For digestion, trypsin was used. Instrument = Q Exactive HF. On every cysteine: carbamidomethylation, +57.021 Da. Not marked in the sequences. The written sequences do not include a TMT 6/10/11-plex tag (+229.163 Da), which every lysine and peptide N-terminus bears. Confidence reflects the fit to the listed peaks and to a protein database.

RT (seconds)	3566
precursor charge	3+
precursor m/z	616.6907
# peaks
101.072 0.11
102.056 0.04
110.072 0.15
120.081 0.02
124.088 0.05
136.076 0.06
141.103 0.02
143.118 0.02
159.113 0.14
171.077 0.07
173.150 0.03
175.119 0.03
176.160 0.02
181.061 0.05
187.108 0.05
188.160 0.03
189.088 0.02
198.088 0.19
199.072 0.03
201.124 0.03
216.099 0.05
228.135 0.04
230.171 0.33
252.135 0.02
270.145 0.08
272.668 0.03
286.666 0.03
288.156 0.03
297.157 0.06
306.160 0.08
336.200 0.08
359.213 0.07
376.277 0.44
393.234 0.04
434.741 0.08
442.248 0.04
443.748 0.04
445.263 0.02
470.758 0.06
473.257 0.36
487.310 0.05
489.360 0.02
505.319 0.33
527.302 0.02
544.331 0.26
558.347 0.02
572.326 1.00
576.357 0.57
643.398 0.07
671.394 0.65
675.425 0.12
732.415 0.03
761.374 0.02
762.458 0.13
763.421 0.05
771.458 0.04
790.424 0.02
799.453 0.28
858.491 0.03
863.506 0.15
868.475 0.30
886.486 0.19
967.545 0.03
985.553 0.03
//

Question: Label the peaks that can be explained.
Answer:
* 376.28 = y1 +K
* 505.32 = y2 +E
* 576.36 = y3 +A
* 675.43 = y4 +V
* 762.46 = y5 +S
* 863.51 = y6 +T
* 359.21 = b1 +E
* 473.26 = b2 +N
* 572.33 = b3 +V
* 671.39 = b4 +V
* 799.45 = b5 +Q
* 886.49 = b6 +S
* 985.55 = b7 +V
* 487.31 = y2-H2O
* 558.35 = y3-H2O
* 868.48 = b6-H2O
* 967.55 = b7-H2O
* 445.26 = a2
* 544.33 = a3
* 643.40 = a4
* 771.46 = a5
* 858.49 = a6
* 159.11 = internal SV-CO
* 171.08 = internal TS-H2O
* 187.11 = internal SV
* 189.09 = internal TS
* 198.09 = internal QS-H2O
* 201.12 = internal VT
* 216.10 = internal QS
* 228.14 = internal VQ
* 270.15 = internal SVT-H2O
* 288.16 = internal SVT
* 101.07 = Q immonium
* 102.06 = E immonium
* 230.17 = intact tag

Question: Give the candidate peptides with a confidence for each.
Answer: ENVVQSVTSVAEK (prob. 0.99)

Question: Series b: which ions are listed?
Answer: b1, b2, b3, b4, b5, b6 and b7.

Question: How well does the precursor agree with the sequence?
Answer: The deviation from the calculated m/z of 616.6875 is +5.2 ppm.

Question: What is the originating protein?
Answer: Gamma-synuclein (Sncg, Q9Z0F7), residues 46 to 58.